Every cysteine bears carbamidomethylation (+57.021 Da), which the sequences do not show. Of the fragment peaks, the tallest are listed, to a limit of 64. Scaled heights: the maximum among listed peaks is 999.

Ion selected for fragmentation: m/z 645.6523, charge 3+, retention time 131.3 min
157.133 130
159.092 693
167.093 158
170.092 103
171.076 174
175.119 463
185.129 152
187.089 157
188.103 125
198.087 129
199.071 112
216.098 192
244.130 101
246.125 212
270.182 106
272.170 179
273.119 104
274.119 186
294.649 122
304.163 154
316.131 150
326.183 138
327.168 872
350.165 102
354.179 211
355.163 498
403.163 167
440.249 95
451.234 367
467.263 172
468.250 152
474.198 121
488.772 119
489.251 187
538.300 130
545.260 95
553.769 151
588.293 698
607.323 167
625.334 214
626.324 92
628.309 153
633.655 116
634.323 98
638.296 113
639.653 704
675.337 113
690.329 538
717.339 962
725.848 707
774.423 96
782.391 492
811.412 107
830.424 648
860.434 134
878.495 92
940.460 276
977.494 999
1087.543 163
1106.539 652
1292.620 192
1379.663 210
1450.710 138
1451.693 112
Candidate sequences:
1. QSGVIASWEFLEHFER | very high, 99%
Elemental formula: C89H127N23O26
Calculated monoisotopic mass: 1933.9323 Da
Share of listed intensity explained: 81%
Backbone bonds with an ion: 14 of 15
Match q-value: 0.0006
Neutral mass: 1933.935 Da
Peptide ends: one end was not made by the enzyme
Order not shown by the fragments: Q1-S2
Ions assigned: 157.133 (internal IA-CO), 159.092 (Imm-W), 175.119 (y1), 185.129 (internal IA), 188.103 (a2), 198.087 (b2-H2O), 199.071 (b2-NH3), 216.098 (b2), 244.130 (internal SGV), 246.125 (internal SW-CO), 270.182 (internal GVI), 273.119 (b3), 274.119 (internal SW), 294.649 (y4++), 304.163 (y2), 316.131 (internal WE), 350.165 (y5-H2O++), 354.179 (b4-H2O), 355.163 (b4-NH3), 403.163 (internal SWE), 451.234 (y3), 467.263 (b5-H2O), 468.250 (b5-NH3), 489.251 (y7++), 538.300 (b6-H2O), 545.260 (y8-NH3++), 553.769 (y8++), 588.293 (y4), 625.334 (b7-H2O), 626.324 (b7-NH3), 638.296 (y9-NH3++), 639.653 (prec-H2O+++), 690.329 (y10++), 717.339 (y5), 725.848 (y11++), 782.391 (y12++), 811.412 (b8-H2O), 830.424 (y6), 860.434 (y14++), 940.460 (b9-H2O), 977.494 (y7), 1087.543 (b10-H2O), 1106.539 (y8), 1292.620 (y9), 1379.663 (y10)

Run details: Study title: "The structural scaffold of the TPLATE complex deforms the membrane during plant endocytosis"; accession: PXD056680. Sample species: Arabidopsis thaliana. The digestion used trypsin.